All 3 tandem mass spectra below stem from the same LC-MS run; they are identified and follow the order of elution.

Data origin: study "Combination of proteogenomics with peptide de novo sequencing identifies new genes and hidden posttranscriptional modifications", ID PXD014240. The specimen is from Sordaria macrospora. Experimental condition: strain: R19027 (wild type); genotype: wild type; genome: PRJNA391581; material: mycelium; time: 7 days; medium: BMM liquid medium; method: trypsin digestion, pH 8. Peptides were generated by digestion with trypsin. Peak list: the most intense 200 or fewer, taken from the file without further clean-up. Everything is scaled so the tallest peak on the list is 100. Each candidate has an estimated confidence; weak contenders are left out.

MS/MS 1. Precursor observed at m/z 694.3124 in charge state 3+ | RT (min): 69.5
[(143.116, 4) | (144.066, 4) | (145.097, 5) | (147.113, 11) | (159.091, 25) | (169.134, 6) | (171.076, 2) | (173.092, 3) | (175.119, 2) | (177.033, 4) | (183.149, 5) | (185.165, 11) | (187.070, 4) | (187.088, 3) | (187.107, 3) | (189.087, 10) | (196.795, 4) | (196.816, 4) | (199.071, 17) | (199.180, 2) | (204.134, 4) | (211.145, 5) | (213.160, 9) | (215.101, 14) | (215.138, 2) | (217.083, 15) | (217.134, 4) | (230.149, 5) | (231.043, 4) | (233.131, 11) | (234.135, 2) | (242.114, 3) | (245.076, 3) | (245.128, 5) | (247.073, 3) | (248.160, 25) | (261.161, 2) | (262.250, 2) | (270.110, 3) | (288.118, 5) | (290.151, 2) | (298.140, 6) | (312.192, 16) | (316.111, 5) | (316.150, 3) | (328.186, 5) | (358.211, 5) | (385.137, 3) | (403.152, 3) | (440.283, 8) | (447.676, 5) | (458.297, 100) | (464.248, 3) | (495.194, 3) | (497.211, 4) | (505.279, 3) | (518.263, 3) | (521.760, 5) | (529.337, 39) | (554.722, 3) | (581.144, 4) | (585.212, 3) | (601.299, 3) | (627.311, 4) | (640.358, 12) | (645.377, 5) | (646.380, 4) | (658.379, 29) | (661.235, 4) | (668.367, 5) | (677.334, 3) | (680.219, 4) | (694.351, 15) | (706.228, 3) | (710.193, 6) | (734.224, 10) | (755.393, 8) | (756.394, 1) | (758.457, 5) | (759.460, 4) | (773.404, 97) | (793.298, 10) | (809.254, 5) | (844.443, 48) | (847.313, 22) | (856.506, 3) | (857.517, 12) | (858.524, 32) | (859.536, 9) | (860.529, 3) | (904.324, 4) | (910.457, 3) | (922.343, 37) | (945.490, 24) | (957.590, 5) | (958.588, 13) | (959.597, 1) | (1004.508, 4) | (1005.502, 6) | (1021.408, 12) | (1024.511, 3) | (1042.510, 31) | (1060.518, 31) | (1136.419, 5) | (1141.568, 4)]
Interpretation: WC[+305.0682]DVLVDTADEAPLTK
Match probability: 90%
Formula: C88H137N21O33S2; Share of listed intensity explained: 69%; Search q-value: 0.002
Peak labels:
int. TA-CO 145.10
y1+ 147.11
Imm-W 159.09
int. TA 173.09
int. PL-CO 183.15
int. VL-CO 185.17
int. AD 187.07
int. DV-CO 187.11
int. DT-CO 189.09
int. DT-H2O 199.07
int. PL 211.15
int. VL 213.16
int. DV 215.10
int. LT 215.14
int. DT 217.08
y2-H2O+ 230.15
int. DE 245.08
y2+ 248.16
int. DTA-H2O 270.11
int. DTA 288.12
int. EAP 298.14
int. PLT 312.19
int. VDT 316.15
int. DVL 328.19
y4-H2O+ 440.28
y4+ 458.30
y9-H2O++ 464.25
y10-H2O++ 521.76
y5+ 529.34
y6-H2O+ 640.36
y6+ 658.38
b3+ 710.19
y7-H2O+ 755.39
y7-H2O+ M+1 756.39
y7+ 773.40
b4+ 809.25
y8+ 844.44
b5-H2O+ 904.32
b5+ 922.34
y9+ 945.49
b6+ 1021.41
y10-H2O+ 1042.51
y10+ 1060.52
y11-H2O+ 1141.57

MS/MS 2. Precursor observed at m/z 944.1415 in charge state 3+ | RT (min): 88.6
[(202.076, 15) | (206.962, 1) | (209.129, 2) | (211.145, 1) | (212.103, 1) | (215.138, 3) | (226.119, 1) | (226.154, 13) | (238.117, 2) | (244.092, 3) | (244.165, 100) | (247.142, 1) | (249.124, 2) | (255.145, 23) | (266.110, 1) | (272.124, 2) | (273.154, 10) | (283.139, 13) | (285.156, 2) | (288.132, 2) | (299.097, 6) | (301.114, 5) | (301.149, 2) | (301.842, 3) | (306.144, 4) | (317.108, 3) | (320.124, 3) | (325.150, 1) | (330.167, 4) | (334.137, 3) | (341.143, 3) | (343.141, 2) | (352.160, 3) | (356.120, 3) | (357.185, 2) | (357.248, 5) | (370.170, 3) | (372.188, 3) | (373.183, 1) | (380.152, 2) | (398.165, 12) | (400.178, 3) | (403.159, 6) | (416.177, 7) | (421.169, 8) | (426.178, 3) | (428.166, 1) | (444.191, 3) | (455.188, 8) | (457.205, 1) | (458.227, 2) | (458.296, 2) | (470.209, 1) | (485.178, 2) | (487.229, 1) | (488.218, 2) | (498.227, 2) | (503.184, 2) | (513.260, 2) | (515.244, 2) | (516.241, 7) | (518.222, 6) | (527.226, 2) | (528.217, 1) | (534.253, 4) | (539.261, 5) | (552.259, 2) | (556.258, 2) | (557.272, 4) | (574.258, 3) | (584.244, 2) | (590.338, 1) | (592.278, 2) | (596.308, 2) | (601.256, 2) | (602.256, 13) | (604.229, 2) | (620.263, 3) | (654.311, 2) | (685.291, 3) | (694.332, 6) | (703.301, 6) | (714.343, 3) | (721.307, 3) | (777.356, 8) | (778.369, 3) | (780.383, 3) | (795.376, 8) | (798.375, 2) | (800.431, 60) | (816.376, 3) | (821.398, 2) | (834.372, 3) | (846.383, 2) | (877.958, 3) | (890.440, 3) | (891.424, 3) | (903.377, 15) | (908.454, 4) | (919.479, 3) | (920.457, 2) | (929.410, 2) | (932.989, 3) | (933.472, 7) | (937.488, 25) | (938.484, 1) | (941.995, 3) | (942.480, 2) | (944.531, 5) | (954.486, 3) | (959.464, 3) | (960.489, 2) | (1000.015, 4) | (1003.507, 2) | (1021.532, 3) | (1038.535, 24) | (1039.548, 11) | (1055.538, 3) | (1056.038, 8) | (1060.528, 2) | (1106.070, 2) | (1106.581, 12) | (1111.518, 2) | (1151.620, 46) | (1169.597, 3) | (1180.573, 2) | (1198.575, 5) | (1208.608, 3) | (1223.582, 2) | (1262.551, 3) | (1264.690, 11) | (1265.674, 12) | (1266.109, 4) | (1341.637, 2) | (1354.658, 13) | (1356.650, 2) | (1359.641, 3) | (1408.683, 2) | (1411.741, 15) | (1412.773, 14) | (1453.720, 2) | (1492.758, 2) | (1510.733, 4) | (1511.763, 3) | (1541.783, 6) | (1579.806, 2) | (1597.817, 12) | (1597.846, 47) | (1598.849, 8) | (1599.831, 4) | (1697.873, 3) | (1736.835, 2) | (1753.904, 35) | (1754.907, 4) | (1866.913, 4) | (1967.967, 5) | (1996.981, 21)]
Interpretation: GGSVN[+0.9840]GFTLDQGVGEFILTHPNMTIPK
Match probability: 98%
Formula: C126H196N32O40S; Share of listed intensity explained: 56%; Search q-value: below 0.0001
Peak labels:
int. IP 211.15
int. PN 212.10
int. TL 215.14
y2-H2O+ 226.15
int. DQ 244.09
y2+ 244.17
int. FT 249.12
int. VN[+0.9840]G 272.12
a4+ 273.15
b4-H2O+ 283.14
int. QGV 285.16
int. GFT-H2O 288.13
int. DQG 301.11
b4+ 301.15
int. GFT 306.14
int. N[+0.9840]GF 320.12
int. TLD 330.17
int. GEF 334.14
int. PNM 343.14
y3+ 357.25
b5-H2O+ 398.17
int. DQGV 400.18
b5+ 416.18
int. N[+0.9840]GFT 421.17
int. PNMT 444.19
b6-H2O+ 455.19
y4+ 458.30
int. PNMTI 557.27
b7-H2O+ 602.26
b7+ 620.26
b8-H2O+ 703.30
b8+ 721.31
y7+ 800.43
b9-H2O+ 816.38
y8-H2O+ 919.48
y8-NH3+ 920.46
y17-NH3++ 932.99
y8+ 937.49
y8+ M+1 938.48
y9+ 1038.54
y19++ 1055.54
y20++ 1106.07
y10+ 1151.62
y11+ 1264.69
y14-H2O+ 1579.81
y14+ 1597.85
y14+ M+1 1598.85
y16+ 1753.90
y16+ M+1 1754.91
y18+ 1996.98

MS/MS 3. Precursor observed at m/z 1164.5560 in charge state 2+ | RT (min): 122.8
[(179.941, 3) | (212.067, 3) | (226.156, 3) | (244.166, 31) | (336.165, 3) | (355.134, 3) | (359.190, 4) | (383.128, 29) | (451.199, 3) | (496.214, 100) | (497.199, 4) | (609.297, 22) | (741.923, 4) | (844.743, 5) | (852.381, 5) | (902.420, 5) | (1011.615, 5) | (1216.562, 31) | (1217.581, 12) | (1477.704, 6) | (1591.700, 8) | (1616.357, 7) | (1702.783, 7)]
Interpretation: ND[-18.0106]GNLLQDFIWQTQQWDPK
Match probability: 85%
Formula: C106H150N28O32; Share of listed intensity explained: 80%; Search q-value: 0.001
Peak labels:
b2+ 212.07
y2-H2O+ 226.16
y2+ 244.17
a4+ 355.13
y3+ 359.19
b4+ 383.13
b5+ 496.21
b6+ 609.30
b8+ 852.38
y7+ 902.42
y9+ 1216.56
y13-NH3+ 1702.78